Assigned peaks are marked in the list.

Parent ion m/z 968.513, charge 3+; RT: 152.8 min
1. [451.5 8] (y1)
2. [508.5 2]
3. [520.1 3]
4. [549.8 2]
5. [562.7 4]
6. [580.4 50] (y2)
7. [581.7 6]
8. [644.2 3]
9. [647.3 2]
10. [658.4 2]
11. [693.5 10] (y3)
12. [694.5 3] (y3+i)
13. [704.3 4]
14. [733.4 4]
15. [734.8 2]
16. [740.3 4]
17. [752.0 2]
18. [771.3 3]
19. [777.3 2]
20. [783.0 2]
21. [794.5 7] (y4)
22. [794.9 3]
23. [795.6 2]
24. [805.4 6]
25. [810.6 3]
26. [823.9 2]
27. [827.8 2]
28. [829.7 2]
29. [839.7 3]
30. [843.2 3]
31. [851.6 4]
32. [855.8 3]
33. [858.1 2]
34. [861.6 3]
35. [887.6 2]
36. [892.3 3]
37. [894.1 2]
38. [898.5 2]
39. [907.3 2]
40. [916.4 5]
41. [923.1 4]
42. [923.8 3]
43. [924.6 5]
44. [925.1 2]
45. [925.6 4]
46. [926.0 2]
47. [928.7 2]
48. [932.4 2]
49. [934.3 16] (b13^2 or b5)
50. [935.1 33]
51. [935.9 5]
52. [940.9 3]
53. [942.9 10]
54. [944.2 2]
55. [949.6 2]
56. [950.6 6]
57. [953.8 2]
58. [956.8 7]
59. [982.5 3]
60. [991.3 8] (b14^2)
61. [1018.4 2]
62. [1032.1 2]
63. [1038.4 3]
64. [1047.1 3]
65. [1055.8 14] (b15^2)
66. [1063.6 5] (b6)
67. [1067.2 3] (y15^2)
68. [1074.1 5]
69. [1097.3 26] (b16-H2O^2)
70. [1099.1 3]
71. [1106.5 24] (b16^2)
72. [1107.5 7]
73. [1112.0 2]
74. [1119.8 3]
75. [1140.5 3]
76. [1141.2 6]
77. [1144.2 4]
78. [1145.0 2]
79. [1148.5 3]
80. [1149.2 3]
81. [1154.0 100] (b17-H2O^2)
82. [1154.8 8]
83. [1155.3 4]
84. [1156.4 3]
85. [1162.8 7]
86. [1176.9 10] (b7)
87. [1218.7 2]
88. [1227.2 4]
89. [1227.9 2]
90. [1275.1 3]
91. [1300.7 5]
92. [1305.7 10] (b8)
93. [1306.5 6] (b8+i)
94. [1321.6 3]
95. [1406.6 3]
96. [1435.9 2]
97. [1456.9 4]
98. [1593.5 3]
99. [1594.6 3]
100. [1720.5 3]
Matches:
1) (+304.21)-YGFVYELETGEQFLETIEK(+304.21) - 99%
Modifications: a TMTpro tag on the N-terminus and a TMTpro tag on K19; Monoisotopic mass: 2902.5137 Da; Bond coverage: 9 of 18; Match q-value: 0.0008; Protein match: Phosducin (Pdc, Q9QW08); Taxon: Mus musculus; Stretches of unproven order: Y1-V4, Y5-E6, T9-L14

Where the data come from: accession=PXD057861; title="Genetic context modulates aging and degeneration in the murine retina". Organism(s): Mus musculus. Experimental condition: material: retina; mixed conditions: nine mouse strains at 4, 12 and 18 months, both sexes, plus pooled carrier channel. Peptides were produced with trypsin as the protease. Instrument and fragmentation method: Orbitrap Eclipse, CID. Fragment tolerance: 0.5 m/z.